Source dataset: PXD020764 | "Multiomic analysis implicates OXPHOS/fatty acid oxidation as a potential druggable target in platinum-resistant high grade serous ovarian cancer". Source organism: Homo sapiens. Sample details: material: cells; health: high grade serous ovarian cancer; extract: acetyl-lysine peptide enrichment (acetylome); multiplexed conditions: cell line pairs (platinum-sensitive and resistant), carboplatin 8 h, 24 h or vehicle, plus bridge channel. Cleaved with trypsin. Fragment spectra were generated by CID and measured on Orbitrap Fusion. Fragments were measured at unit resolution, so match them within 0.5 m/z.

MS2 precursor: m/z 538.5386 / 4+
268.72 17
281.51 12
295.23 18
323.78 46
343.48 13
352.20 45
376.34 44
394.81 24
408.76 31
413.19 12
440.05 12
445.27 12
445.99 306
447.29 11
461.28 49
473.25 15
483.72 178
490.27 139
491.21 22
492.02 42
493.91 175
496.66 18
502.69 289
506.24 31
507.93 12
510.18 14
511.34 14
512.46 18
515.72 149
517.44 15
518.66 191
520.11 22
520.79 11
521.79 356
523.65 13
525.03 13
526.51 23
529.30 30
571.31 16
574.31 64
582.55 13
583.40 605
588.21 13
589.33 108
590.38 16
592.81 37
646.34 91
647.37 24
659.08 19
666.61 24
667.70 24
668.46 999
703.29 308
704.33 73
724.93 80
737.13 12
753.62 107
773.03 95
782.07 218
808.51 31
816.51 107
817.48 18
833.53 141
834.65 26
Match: (tmt)-IFVGGIK(ac)EDTEEHHLR [0.50]; alternatively (tmt)-LFVGGIK(ac)EDTEEHHLR [0.50]
These differ only by I and L, which have the same mass.
Fragment assignments for the first candidate:
268.72 17 n/a
281.51 12 n/a
295.23 18 n/a
323.78 46 n/a
343.48 13 n/a
352.20 45 n/a
376.34 44 n/a
394.81 24 n/a
408.76 31 n/a
413.19 12 n/a
440.05 12 n/a
445.27 12 n/a
445.99 306 y10^3
447.29 11 n/a
461.28 49 y7^2
473.25 15 n/a
483.72 178 y11^3
490.27 139 b2
491.21 22 b2 13C
492.02 42 n/a
493.91 175 b7^2
496.66 18 n/a
502.69 289 y12^3
506.24 31 n/a
507.93 12 n/a
510.18 14 n/a
511.34 14 n/a
512.46 18 n/a
515.72 149 n/a
517.44 15 n/a
518.66 191 y8^2
520.11 22 n/a
520.79 11 n/a
521.79 356 y13^3
523.65 13 n/a
525.03 13 n/a
526.51 23 n/a
529.30 30 n/a
571.31 16 n/a
574.31 64 y9-18^2
582.55 13 n/a
583.40 605 y9^2
588.21 13 n/a
589.33 108 b3
590.38 16 b3 13C
592.81 37 n/a
646.34 91 b4
647.37 24 b4 13C
659.08 19 n/a
666.61 24 n/a
667.70 24 n/a
668.46 999 y10^2
703.29 308 b5
704.33 73 b5 13C
724.93 80 y11^2
737.13 12 n/a
753.62 107 y12^2
773.03 95 y13-18^2
782.07 218 y13^2
808.51 31 n/a
816.51 107 b6
817.48 18 b6 13C
833.53 141 n/a
834.65 26 n/a